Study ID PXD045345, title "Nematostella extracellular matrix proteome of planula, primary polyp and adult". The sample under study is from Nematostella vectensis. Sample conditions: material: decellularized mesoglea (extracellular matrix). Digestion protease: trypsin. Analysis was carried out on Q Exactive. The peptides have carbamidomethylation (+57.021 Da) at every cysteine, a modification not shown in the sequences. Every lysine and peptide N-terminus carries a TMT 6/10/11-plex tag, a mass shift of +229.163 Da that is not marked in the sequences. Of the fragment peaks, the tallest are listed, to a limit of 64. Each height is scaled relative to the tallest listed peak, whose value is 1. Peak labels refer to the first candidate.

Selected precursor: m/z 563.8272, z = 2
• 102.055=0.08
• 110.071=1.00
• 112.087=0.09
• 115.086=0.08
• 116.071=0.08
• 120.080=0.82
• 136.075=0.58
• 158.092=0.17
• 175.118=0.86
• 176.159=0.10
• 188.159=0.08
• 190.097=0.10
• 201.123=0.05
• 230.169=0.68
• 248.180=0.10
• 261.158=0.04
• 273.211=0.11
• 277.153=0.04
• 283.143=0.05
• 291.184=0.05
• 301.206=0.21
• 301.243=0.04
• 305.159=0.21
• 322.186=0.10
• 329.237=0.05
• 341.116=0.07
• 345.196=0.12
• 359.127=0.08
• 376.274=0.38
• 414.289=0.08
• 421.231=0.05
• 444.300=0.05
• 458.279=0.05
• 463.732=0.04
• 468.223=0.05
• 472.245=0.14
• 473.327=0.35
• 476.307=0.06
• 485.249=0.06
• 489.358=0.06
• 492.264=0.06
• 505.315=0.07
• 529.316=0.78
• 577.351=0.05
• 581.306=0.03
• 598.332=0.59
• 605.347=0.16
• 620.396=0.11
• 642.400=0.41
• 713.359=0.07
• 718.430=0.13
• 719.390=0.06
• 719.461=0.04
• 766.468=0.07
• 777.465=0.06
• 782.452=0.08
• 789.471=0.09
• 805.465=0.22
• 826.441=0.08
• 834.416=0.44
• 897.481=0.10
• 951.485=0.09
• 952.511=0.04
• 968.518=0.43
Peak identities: 112.087 imm(R-NH3) | 120.080 imm(F) | 136.075 imm(Y) | 158.092 y1-NH3 | 175.118 y1 | 230.169 cleaved tag | 273.211 a1 | 277.153 int(IY) | 301.206 b1 | 305.159 y2-NH3 | 322.186 y2 | 414.289 b2 | 468.223 y3-NH3 | 485.249 y3 | 529.316 b3 | 581.306 y4-NH3 | 598.332 y4 | 642.400 b4 | 713.359 y5 | 777.465 a5 | 805.465 b5 | 826.441 y6
Leading candidate: AIDIYFR [0.99]
Modified residues: only the fixed ones | Monoisotopic mass: 1125.6385 Da | Error: +1.2 ppm | Protein match: MACPF domain-containing protein (NEMVEDRAFT_v1g196264, A7RF42) | Species: Nematostella vectensis | Measured neutral mass: 1125.640 Da